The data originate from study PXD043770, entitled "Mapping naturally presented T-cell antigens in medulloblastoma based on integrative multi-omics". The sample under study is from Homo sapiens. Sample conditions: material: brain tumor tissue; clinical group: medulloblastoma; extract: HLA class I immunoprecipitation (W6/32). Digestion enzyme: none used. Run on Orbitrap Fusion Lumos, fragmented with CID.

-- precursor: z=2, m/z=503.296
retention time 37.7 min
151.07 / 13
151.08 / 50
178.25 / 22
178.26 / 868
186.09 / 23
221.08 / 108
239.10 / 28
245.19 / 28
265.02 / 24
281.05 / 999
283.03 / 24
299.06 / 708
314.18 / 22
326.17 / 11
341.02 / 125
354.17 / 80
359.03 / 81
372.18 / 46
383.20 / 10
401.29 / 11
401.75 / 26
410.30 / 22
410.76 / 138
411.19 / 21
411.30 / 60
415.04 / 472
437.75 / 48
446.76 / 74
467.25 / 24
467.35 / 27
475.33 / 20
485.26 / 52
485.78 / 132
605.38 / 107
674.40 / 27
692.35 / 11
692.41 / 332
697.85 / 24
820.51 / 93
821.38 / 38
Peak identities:
| m/z | ion |
|---|---|
| 401.29 | y(3) +LRI |
| 605.38 | y(5) +GF |
| 692.41 | y(6) +S |
| 820.51 | y(7) +K |
| 410.76 | y(7)(2+) |
| 186.09 | b(2) +GQ |
| 314.18 | b(3) +K |
| 437.75 | b(8)(2+) |
| 674.40 | y(6)-H2O |
| 401.75 | y(7)-H2O(2+) |
| 383.20 | b(4)-H2O |
Proposed peptides: {"GQKSGFLRI": "99%"}
Monoisotopic mass: 1004.5767 Da
Matched intensity: 17%
Species: Homo sapiens
Order taken from the database: G1-Q2, G5-F6, L7-R8